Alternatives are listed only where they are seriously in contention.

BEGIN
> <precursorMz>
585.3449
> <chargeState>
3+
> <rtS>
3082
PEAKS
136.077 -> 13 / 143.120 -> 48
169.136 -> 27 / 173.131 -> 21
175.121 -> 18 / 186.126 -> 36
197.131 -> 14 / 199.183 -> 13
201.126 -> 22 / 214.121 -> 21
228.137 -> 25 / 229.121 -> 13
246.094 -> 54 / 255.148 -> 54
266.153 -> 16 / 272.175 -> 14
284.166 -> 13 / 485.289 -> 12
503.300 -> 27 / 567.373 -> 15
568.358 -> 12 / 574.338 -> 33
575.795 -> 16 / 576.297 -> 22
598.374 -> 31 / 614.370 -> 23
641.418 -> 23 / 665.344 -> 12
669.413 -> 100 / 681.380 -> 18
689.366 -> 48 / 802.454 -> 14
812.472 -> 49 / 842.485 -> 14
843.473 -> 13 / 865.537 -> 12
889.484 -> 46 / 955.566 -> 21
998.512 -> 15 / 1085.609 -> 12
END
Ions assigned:
175.121 y1 +R
503.300 y5
574.338 y6 +A
689.366 y7 +D
802.454 y8 +L
889.484 y9 +S
1085.609 y11 +PV
485.289 b5
598.374 b6 +L
669.413 b7 +A
865.537 b9 +PV
641.418 a7
266.153 internal PVS-H2O
284.166 internal PVS
Putative peptide: RASLGLAPVSLDAGLSAR (near certain, 99%)
Mods: none; Monoisotopic mass: 1752.9846 Da; Explained intensity: 40%; Backbone bonds with an ion: 9 of 17; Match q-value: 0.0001; Observed mass: 1753.013 Da; Stretches of unproven order: R1-G5, P8-V9, G14-A17

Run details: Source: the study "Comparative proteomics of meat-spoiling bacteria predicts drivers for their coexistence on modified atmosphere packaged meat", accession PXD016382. Experimental condition: material: bacterial cells; medium: meat simulation medium; time: exponential growth phase. The digest was prepared with trypsin. Setup: Q Exactive HF-X, HCD.